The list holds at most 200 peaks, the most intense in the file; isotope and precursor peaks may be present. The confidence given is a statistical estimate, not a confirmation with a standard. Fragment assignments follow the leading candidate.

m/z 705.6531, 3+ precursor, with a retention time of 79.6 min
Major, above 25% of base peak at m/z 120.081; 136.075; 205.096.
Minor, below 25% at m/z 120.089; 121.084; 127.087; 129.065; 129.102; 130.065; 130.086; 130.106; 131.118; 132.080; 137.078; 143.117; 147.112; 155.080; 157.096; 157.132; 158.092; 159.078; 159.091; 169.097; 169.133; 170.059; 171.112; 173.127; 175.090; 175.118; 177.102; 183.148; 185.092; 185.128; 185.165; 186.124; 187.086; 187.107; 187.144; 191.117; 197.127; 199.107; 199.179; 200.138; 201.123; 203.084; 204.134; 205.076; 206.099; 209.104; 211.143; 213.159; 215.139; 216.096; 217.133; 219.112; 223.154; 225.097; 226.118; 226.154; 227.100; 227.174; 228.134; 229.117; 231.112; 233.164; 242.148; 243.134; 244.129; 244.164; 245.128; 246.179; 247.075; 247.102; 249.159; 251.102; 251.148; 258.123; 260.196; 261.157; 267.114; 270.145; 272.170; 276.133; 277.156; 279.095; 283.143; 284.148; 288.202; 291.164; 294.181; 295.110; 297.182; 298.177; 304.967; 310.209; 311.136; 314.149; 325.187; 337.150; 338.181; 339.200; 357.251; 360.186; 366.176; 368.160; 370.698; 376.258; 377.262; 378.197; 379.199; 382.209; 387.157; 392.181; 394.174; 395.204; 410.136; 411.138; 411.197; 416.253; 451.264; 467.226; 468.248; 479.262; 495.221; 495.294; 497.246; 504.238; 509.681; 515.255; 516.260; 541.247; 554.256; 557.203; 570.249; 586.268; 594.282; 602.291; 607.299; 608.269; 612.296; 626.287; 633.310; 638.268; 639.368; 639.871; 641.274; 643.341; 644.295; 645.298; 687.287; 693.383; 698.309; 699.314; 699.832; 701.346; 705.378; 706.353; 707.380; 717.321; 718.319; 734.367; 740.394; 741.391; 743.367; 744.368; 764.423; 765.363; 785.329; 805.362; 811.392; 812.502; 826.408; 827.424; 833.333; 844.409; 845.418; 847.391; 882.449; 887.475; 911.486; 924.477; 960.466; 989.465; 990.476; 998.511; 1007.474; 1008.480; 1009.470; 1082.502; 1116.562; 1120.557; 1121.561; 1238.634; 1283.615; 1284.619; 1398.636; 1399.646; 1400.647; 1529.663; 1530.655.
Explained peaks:
y1 +K: 147.112
y2 +G: 204.134
y3 +S: 291.164
y4 +S: 378.197
y5 +H: 515.255
y6 +E: 644.295
y7 +V: 743.367
y8 +T: 844.409
y9 +Y: 1007.474
y9^2: 504.238
y10 +L: 1120.557
y11 +Y: 1283.615
y12 +D: 1398.636
y12^2: 699.832
b2 +FG: 205.096
b3 +A: 276.133
b5 +FY: 586.268
y1-H2O: 129.102
y1-NH3: 130.086
y2-H2O: 186.124
y2-NH3: 187.107
y4-H2O: 360.186
y5-H2O: 497.246
y6-H2O: 626.287
y8-H2O: 826.408
y9-H2O: 989.465
y11-H2O^2: 633.310
b2-H2O: 187.086
b3-H2O: 258.123
a2: 177.102
internal GA: 129.065
internal TV-CO: 173.127
internal AF-CO: 191.117
internal TV: 201.123
internal AF: 219.112
internal HS: 225.097
internal VE: 229.117
internal MD: 247.075
internal DY-CO: 251.102
internal YM-CO: 267.114
internal DY: 279.095
internal FY-CO: 283.143
internal YM: 295.110
internal FY: 311.136
internal VEH: 366.176
internal DYL: 392.181
internal YMD: 410.136
internal TVEH: 467.226
internal FYMD: 557.203
imm F: 120.081
imm Y: 136.075
imm F 13C: 121.084
y1-H2O 13C: 130.106
imm Y 13C: 137.078
b2 13C: 206.099
internal FY-CO 13C: 284.148
y4 13C: 379.199
internal YMD 13C: 411.138
y5 13C: 516.260
y6 13C: 645.298
y7 13C: 744.368
y8 13C: 845.418
y9-H2O 13C: 990.476
y9 13C: 1008.480
y10 13C: 1121.561
y11 13C: 1284.619
y12 13C: 1399.646
y12 13C2: 1400.647
Interpretation: FGAFYMDYLYTVEHSSGK
Assignment confidence: 0.99
Modifications: none | Formula: C99H135N21O29S | Precursor mass error: -3.8 ppm | Bond coverage: 15 of 17 | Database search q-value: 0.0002 | Organism: Mus musculus | Observed mass: 2113.937 Da | Order not fixed by the main ion series: F1-G2, F4-Y5

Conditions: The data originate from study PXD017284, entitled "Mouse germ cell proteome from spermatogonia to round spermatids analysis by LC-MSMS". In terms of species, the sample is from Mus musculus. Sample conditions: material: male germ cells; fraction: fraction 4. The proteins had been digested by trypsin. Run on Q Exactive HF, fragmented with HCD.